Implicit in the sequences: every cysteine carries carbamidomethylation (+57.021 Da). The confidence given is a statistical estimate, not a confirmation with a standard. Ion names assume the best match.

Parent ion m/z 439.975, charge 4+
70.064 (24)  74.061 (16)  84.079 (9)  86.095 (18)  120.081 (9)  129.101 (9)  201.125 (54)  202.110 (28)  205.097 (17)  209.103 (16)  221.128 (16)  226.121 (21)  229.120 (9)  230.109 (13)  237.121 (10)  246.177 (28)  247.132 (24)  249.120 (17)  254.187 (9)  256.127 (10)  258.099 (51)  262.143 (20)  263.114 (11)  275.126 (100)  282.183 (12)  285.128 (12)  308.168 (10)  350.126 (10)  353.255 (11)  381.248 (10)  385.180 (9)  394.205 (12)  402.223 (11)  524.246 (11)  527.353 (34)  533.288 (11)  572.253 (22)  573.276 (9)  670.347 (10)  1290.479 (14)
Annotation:
  74.06 y1++
  262.14 y2
  533.29 y5
  670.35 y6
  275.13 b2
  572.25 b5
  129.10 y1-H2O
  247.13 a2
  70.06 imm P
  84.08 imm K-NH3
  86.10 imm L/I
  120.08 imm F
Leading candidate: HHPAEFTPAVHASLDK
Confidence: fair, 80%
Lower-ranked matches: none
Observed mass: 1755.871 Da

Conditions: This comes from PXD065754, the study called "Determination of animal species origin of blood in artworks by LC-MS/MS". The study identifies species-specific tryptic peptides of blood proteins from seven animal species (cat, cow, dog, goose, hen, human, pig) to determine the animal origin of blood used in artworks. Reference blood samples, model blood coatings and samples from lacquer artworks were digested and analysed by LC-MS/MS. Reference samples were each measured three times. Protease used: trypsin. The spectra were recorded on timsTOF HT.